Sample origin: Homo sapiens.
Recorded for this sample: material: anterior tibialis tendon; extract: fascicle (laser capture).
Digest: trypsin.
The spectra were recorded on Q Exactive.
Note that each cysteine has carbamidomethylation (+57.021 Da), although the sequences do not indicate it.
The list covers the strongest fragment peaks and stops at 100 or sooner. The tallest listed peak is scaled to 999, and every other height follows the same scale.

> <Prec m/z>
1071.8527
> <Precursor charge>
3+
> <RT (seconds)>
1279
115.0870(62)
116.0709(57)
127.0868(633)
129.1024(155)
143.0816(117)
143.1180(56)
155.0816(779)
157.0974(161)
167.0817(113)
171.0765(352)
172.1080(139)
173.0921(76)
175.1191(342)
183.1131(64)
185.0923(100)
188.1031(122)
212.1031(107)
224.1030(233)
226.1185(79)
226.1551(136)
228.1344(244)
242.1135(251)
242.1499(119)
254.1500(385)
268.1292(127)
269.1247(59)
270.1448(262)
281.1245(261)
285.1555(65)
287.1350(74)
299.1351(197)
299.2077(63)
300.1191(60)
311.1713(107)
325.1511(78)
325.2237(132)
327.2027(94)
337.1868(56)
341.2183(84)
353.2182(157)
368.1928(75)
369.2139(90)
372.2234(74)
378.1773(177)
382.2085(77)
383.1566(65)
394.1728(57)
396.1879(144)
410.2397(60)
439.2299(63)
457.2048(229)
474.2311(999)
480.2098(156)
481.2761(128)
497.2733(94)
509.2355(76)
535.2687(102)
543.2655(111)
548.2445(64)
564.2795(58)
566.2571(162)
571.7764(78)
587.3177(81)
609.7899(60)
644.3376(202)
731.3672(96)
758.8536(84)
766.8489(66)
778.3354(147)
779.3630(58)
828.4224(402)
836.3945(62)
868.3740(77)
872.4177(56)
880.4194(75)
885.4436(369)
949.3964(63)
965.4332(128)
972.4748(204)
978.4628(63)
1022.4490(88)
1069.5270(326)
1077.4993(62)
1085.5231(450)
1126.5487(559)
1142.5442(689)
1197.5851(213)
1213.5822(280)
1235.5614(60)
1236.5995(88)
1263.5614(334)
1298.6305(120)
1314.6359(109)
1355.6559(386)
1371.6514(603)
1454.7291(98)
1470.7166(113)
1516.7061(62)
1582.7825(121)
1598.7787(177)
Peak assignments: y1 +R (175.1191), y4 +P[+15.9949]GE (474.2311), y5 +L (587.3177), y6 +G (644.3376), y7 +S (731.3672), y8 +P (828.4224), y9 +G (885.4436), y10 +S (972.4748), y11 +P[+15.9949] (1085.5231), y11(2+) (543.2655), y12 +G (1142.5442), y12(2+) (571.7764), y13 +A (1213.5822), y14 +T (1314.6359), y15 +G (1371.6514), y16 +V (1470.7166), y18 +GA (1598.7787), b2 +GP (155.0816), b3 +S (242.1135), b4 +G (299.1351), b5 +P (396.1879), b6 +P[+15.9949] (509.2355), b7 +G (566.2571), b9 +PD (778.3354), b11 +GN (949.3964), b12 +K (1077.4993), b14 +GE (1263.5614), b17 +PGV (1516.7061), b17(2+) (758.8536), b20(2+) +VGA (872.4177), y2-NH3 (287.1350), y4-NH3 (457.2048), y5-H2O(2+) (285.1555), b3-H2O (224.1030), b4-H2O (281.1245), b5-H2O (378.1773), b7-H2O (548.2445), a2 (127.0868), a5 (368.1928), a14 (1235.5614), internal-GV-CO (129.1024), internal-P[+15.9949]G-CO (143.0816), internal-GV (157.0974), internal-PS-H2O (167.0817), internal-P[+15.9949]G (171.0765), internal-TA (173.0921), internal-PS (185.0923), internal-VGA (228.1344), internal-PGV (254.1500), internal-GPP[+15.9949] (268.1292), internal-P[+15.9949]GE (300.1191), internal-GPP[+15.9949]G (325.1511), internal-VVGA (327.2027), internal-PGVV (353.2182), internal-P[+15.9949]GPD (383.1566), internal-PGVVG (410.2397), internal-PP[+15.9949]GPD (480.2098), internal-PGVVGA (481.2761)
Call: GPSGPP[+15.9949]GPDGNKGEPGVVGAVGTAGP[+15.9949]SGPSGLP[+15.9949]GER
Confidence: 0.65
Also possible: GPSGPP[+15.9949]GPDGNKGEP[+15.9949]GVVGAVGTAGPSGPSGLP[+15.9949]GER (0.05)
Positional isomers that this scan does not fully resolve.